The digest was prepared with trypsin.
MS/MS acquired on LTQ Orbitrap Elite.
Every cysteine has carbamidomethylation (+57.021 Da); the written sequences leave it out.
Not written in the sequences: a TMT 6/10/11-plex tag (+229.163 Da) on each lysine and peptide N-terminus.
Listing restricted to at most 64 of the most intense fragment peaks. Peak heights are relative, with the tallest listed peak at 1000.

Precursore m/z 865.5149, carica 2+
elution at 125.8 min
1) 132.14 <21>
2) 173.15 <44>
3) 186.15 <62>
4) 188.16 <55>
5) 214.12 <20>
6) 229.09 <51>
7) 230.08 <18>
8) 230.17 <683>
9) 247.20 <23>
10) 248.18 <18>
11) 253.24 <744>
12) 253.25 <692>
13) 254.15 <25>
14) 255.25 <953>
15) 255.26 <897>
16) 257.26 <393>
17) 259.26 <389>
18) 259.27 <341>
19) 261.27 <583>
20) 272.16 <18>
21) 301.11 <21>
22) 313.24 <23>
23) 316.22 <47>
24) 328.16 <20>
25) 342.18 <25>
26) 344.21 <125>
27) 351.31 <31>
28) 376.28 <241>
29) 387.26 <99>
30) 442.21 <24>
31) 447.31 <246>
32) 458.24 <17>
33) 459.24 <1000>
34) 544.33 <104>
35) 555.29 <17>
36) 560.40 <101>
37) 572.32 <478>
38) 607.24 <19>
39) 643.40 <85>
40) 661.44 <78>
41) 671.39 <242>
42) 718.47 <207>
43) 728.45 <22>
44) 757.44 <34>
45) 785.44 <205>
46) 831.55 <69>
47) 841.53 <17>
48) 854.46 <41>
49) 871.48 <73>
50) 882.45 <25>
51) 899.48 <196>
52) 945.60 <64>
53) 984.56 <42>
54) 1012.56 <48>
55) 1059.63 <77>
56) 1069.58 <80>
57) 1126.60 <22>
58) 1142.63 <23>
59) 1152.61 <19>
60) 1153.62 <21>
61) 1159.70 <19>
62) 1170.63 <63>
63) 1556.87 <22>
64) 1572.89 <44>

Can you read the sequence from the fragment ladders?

From precursor m/z 865.5149 and charge 2+, the neutral mass comes to 1729.015 Da.

y series read C-terminus first; origin at water plus a proton (19.018):
y1 376.28: +357.26 = K(+229.16)
y2 447.31: +71.03 = A
y3 560.40: +113.09 = L/I
y4 661.44: +101.04 = T
y5 718.47: +57.03 = G
y6 831.55: +113.08 = L/I
y7 945.60: +114.05 = N
y8 1059.63: +114.03 = N
Between the last y ion and the whole peptide (MH+): 670.39 = a gap, not read here

In the b series, reading runs from the N-terminus and begins at a proton (1.007):
b1 344.21: +343.20 = N with the terminal +229.16
b2 459.24: +115.03 = D
b3 572.32: +113.08 = L/I
b4 671.39: +99.07 = V
b5 785.44: +114.05 = N
b6 899.48: +114.04 = N
b7 1012.56: +113.08 = L/I
b8 1069.58: +57.02 = G
b9 1170.63: +101.05 = T
Between the last b ion and the whole peptide (MH+ - H2O): 541.38 = a gap, not read here

Peptide matched to the spectrum: NDLVNNLGTIAK, computed mass 1729.014 Da. Telling L from I takes more than these masses.

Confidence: very strong, 99%
Fragment assignments: 230.17 = cleaved tag; 254.15 = int(LGT-H2O); 272.16 = int(LGT); 316.22 = a(1); 328.16 = int(VNN); 342.18 = int(NNL); 344.21 = b(1); 376.28 = y(1); 442.21 = b(2)-NH3; 447.31 = y(2); 459.24 = b(2); 544.33 = a(3); 555.29 = b(3)-NH3; 560.40 = y(3); 572.32 = b(3); 643.40 = a(4); 661.44 = y(4); 671.39 = b(4); 718.47 = y(5); 757.44 = a(5); 785.44 = b(5); 831.55 = y(6); 871.48 = a(6); 882.45 = b(6)-NH3; 899.48 = b(6); 945.60 = y(7); 984.56 = a(7); 1012.56 = b(7); 1059.63 = y(8); 1069.58 = b(8); 1152.61 = b(9)-H2O; 1153.62 = b(9)-H2O iso1; 1170.63 = b(9)